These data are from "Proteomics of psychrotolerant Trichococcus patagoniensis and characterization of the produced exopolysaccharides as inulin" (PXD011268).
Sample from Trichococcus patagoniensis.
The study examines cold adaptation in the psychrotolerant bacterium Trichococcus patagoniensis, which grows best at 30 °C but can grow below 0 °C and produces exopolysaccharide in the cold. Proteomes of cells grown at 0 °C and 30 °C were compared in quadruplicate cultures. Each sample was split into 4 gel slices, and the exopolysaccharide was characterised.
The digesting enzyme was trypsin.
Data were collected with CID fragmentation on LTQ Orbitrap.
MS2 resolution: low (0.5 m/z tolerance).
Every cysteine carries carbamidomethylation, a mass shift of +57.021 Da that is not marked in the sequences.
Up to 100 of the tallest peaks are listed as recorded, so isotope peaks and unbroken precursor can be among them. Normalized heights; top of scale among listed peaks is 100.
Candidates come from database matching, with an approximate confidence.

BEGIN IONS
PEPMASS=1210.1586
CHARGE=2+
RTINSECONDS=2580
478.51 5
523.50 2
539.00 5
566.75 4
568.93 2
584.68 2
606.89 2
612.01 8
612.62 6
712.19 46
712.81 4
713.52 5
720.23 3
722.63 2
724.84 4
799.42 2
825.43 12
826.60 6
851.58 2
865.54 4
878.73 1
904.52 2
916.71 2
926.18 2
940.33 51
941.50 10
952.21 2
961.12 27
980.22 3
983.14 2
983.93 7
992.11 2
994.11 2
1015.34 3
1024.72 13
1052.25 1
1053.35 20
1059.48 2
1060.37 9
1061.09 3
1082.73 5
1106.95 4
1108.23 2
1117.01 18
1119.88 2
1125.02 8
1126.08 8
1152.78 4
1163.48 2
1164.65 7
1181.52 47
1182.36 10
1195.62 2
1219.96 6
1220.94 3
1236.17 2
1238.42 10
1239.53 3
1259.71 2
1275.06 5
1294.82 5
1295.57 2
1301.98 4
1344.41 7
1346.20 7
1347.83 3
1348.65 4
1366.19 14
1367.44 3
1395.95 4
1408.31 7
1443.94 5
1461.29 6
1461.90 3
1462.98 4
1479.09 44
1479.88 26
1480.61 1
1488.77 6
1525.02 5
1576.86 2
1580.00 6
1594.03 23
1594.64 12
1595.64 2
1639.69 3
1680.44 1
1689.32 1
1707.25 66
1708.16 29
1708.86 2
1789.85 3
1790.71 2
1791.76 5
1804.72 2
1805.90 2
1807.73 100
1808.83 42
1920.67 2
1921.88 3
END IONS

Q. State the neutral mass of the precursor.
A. 2418.303 Da, obtained as 2 × (m/z − 1.00728).

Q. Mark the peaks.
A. y6 at 712.19, y7 +L at 825.43, y8 +D at 940.33, y9 +I at 1053.35, y10 +Q at 1181.52, y14 at 1639.69, y16 +PA at 1807.73, y16^2 at 904.52, y17^2 +L at 961.12, y19^2 +AQ at 1060.37, y20^2 +L at 1117.01, b6 at 612.01, b12 at 1238.42, b15 +QID at 1594.64, b17 +LP at 1804.72, y16-H2O at 1789.85, b13-H2O at 1348.65, y7 M+1 at 826.60, y8 M+1 at 941.50, y10 M+1 at 1182.36, b12 M+1 at 1239.53, b15 M+1 at 1595.64, b17 M+1 at 1805.90, y16 M+1 at 1808.83

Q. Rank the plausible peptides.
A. DALAQLPADETIQIDLPNQVVR
Confidence: secure
Alternative assignments: none